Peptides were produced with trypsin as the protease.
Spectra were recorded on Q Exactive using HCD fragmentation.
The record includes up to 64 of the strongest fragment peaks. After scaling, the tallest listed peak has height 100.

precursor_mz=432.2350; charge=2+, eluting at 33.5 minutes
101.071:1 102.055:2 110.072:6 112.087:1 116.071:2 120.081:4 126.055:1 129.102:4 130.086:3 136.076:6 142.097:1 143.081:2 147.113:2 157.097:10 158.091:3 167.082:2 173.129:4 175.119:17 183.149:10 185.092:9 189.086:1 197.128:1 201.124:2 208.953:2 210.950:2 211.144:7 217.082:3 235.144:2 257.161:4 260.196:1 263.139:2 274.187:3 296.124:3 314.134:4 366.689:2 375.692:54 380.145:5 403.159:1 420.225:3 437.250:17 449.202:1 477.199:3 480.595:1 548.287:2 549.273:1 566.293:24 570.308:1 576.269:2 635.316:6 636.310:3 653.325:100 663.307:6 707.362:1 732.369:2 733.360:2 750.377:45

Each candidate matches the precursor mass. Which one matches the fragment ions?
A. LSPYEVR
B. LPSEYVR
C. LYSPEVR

The answer is B.

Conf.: 99%
Explained peaks: 175.119 (y1), 274.187 (y2), 437.250 (y3), 566.293 (y4), 653.325 (y5), 750.377 (y6), 375.692 (y6++), 211.144 (b2), 158.091 (y1-NH3), 257.161 (y2-NH3), 420.225 (y3-NH3), 548.287 (y4-H2O), 635.316 (y5-H2O), 732.369 (y6-H2O), 366.689 (y6-H2O++), 183.149 (a2), 157.097 (int(PS-CO)), 167.082 (int(PS-H2O)), 185.092 (int(PS)), 189.086 (int(SE-CO)), 217.082 (int(SE)), 235.144 (int(YV-CO)), 263.139 (int(YV)), 296.124 (int(PSE-H2O)), 314.134 (int(PSE)), 380.145 (int(SEY)), 477.199 (int(PSEY)), 576.269 (int(PSEYV)), 102.055 (Imm-E), 112.087 (Imm-R-NH3), 136.076 (Imm-Y)